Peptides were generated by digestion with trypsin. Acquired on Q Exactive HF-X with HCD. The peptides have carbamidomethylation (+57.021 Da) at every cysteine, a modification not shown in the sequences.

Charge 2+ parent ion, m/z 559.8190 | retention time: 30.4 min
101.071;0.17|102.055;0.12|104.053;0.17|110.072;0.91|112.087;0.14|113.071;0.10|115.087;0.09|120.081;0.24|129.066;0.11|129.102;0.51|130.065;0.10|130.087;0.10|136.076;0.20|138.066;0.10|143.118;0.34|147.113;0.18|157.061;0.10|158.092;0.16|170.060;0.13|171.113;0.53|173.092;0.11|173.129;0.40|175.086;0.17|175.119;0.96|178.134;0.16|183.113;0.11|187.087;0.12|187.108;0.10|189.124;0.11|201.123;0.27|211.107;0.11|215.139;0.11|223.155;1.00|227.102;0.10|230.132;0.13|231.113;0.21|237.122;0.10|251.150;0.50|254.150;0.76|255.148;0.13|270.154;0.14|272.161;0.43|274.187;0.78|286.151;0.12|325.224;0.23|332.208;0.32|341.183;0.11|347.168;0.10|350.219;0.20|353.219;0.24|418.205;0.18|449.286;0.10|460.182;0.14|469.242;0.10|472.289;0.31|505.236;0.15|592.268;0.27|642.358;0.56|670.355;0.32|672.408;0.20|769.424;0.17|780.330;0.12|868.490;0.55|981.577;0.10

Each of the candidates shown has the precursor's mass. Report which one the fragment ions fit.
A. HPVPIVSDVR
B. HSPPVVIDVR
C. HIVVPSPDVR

HIVVPSPDVR, candidate C. b and y ions matched to peaks: 3 for A, 3 for B and 9 for C.

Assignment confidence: almost certain
Peak annotations:
- a2, 223.155
- y1, 175.119
- immonium H, 110.072
- y2, 274.187
- y8, 868.490
- b2, 251.150
- y6, 670.355
- b3-18, 332.208
- b3, 350.219
- y7, 769.424
- y1-17, 158.092
- immonium R-17, 112.087
- y9, 981.577
- b4, 449.286
- y4-17, 469.242